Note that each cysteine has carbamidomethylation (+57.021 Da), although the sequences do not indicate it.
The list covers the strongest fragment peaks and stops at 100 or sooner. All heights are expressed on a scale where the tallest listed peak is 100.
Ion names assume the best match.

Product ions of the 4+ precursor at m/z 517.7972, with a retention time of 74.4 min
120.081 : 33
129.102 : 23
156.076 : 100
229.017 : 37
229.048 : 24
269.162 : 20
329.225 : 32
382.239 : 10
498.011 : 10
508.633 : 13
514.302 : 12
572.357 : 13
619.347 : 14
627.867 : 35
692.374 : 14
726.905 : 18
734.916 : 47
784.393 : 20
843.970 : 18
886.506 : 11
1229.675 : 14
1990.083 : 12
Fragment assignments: 120.081 -> imm F, 156.076 -> y1, 269.162 -> y2, 514.302 -> b9²⁺, 572.357 -> b5, 619.347 -> b11-NH3²⁺, 627.867 -> b11²⁺, 692.374 -> y12²⁺, 734.916 -> b13²⁺, 843.970 -> b15²⁺
Rank 1: KRVTSIADRLNVDFALIH, probability 90%
Molecular formula: C92H154N28O26 | Calculated monoisotopic mass: 2067.1589 Da | Bond coverage: 8 of 17 | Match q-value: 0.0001 | Neutral mass: 2067.160 Da

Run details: The sample originates from Homo sapiens. The sample: material: frontal cortex; clinical group: Alzheimer's disease. Digestion of the proteins employed Lys-N. Spectra from Orbitrap Eclipse, fragmentation method HCD.